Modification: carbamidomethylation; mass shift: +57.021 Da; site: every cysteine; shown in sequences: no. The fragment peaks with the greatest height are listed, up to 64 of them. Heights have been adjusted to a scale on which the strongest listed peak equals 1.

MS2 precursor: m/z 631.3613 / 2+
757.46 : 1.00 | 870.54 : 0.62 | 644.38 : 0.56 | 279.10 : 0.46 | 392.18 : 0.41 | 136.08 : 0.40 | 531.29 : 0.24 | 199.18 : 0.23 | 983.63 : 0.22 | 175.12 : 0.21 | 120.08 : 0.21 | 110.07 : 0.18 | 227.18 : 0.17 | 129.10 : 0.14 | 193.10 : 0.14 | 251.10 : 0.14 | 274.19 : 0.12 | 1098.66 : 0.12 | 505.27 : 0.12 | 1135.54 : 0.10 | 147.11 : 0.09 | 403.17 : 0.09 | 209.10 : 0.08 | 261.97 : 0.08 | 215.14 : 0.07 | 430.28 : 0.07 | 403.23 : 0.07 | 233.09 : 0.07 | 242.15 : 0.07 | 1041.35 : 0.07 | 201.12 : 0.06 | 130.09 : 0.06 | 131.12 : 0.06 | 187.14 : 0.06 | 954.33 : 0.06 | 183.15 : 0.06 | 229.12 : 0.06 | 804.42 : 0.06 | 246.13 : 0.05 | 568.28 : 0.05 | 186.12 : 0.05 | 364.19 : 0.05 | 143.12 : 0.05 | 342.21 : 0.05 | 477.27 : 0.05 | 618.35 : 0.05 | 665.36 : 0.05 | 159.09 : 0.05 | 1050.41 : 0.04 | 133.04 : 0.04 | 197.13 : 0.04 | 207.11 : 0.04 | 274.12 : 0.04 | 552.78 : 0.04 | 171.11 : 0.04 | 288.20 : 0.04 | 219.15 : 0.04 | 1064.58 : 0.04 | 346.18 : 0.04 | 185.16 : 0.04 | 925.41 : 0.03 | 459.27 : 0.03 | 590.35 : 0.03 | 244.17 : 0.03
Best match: YDIILIQEVR - 99%
PTMs: none; Calculated mass: 1260.7078 Da; Error: +0.2 ppm; Matched intensity: 68%; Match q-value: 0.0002; Source protein: Deoxyribonuclease-1 isoform X1 (dnase1, A0AC58ILR1); Residues: 51-60
Matched peaks:
136.08 → imm. Y
175.12 → y1
199.18 → internal-II-CO
201.12 → internal-DI-CO
227.18 → internal-II
229.12 → internal-DI
242.15 → internal-IQ
251.10 → a2
274.19 → y2
279.10 → b2
342.21 → internal-DII
364.19 → a3
392.18 → b3
403.23 → y3
477.27 → a4
505.27 → b4
531.29 → y4
590.35 → a5
618.35 → b5
644.38 → y5
757.46 → y6
870.54 → y7
983.63 → y8
1098.66 → y9

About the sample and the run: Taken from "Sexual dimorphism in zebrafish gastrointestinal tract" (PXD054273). The origin of the sample is Danio rerio. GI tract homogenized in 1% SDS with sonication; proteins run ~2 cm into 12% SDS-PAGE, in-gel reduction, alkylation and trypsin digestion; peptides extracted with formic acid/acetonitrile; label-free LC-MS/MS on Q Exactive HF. Experimental condition: material: gastrointestinal tract. The digestion used trypsin. Spectra were recorded on Q Exactive HF using HCD fragmentation.